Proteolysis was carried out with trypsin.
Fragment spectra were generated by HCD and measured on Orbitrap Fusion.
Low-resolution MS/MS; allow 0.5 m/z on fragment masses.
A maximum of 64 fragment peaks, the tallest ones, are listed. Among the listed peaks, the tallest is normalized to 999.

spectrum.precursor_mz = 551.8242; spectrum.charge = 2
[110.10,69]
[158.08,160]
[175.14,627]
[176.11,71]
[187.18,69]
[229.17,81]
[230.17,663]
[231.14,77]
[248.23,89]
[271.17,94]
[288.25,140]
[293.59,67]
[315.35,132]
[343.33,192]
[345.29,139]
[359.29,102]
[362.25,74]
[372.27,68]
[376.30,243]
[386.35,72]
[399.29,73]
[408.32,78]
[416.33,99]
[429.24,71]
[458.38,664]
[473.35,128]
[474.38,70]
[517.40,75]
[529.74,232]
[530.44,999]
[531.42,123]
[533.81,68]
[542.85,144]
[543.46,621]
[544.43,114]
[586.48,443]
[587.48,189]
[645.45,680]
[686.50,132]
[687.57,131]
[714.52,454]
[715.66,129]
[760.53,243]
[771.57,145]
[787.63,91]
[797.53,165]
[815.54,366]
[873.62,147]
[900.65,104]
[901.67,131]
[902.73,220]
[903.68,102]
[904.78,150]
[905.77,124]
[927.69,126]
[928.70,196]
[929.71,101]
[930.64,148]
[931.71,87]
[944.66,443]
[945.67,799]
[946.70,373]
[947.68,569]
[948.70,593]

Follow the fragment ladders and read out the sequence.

Precursor m/z 551.8242 at 2+ works out to 1101.634 Da neutral mass.

y series, C-terminal end first, starting from the mass of water plus a proton (19.018):
y1 175.14: +156.12 = R
y2 288.25: +113.11 = L/I
y4 517.40: +229.15 = tentatively D + N, or Q + T, order unknown
y5 645.45: +128.05 = Q
y6 760.53: +115.08 = D
MH+ - last y ion: 342.11 = L/I with the terminal +229.16

b series, read from the N-terminus, starting from a proton (1.007):
b1 343.33: +342.32 = L/I with the terminal +229.16
b2 458.38: +115.05 = D
b3 586.48: +128.10 = Q
b4 714.52: +128.04 = Q
b5 815.54: +101.02 = T
b6 928.70: +113.16 = L/I
Spacing between the final b ion and MH+ minus water: 155.93 = R

The match is the peptide [TMT6plex]-LDQQTLR. Its calculated mass is 1101.635 Da. The ladders do not distinguish L from I.

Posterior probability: 98%
Peak annotations: y1 +R = 175.14, y2 +L = 288.25, y4 +QT = 517.40, y5 +Q = 645.45, y6 +D = 760.53, b1 +[TMT6plex]-L = 343.33, b2 +D = 458.38, b3 +Q = 586.48, b4 +Q = 714.52, b5 +T = 815.54, b6 +L = 928.70, y3-NH3 = 372.27, b5-H2O = 797.53, a1 = 315.35, a4 = 686.50, a6 = 900.65, precursor-H2O 2+ = 542.85, b3 isotope = 587.48, b4 isotope = 715.66, b6 isotope = 929.71